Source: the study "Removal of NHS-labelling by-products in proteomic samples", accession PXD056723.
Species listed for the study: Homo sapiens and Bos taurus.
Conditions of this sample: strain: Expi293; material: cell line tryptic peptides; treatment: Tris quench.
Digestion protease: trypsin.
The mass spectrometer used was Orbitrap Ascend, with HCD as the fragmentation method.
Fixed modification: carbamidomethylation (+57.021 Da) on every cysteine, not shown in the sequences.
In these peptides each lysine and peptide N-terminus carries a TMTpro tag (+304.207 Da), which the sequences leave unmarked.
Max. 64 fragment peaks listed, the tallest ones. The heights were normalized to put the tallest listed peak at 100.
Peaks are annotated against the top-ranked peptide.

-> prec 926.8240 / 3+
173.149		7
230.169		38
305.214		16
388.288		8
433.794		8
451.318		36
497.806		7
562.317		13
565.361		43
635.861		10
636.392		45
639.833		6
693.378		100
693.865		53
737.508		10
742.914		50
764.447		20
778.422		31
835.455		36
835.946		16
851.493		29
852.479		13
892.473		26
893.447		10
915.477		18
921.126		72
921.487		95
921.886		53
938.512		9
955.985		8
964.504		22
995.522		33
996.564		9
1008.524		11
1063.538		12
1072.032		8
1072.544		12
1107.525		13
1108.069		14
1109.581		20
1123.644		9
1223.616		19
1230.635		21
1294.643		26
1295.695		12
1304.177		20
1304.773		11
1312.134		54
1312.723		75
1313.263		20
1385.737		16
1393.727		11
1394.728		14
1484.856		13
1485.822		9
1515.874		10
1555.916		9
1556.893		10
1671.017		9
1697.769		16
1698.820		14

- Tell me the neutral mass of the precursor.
  Multiplying (m/z − 1.00728) by 3 gives a neutral mass of 2777.450 Da.

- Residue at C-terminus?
  K, that is, lysine.

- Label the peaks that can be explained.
  - y(1), 451.318
- y(2), 565.361
- y(3), 636.392
- y(4), 764.447
- y(5), 851.493
- y(6), 938.512
- y(7), 995.522
- y(8), 1109.581
- y(9), 1223.616
- y(10), 1294.643
- y(11), 1393.727
- b(1), 737.508
- b(3)++, 497.806
- b(4), 1123.644
- b(4)++, 562.317
- b(5)++, 635.861
- b(6), 1385.737
- b(6)++, 693.378
- b(7)++, 742.914
- b(8)++, 778.422
- b(9)++, 835.455
- b(10)++, 892.473
- b(12)++, 964.504
- b(14)++, 1072.032
- y(6)-NH3, 921.487
- b(12)-NH3++, 955.985
- b(14)-NH3++, 1063.538
- cleaved tag, 305.214
- y(11) iso1, 1394.728

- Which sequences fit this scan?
  KQEEFDVANNGSSQANK
Posterior probability: 99%
Runners-up: none

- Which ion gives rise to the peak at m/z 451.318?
  m/z 451.318 represents y(1), namely the last residue (K), charge 1+.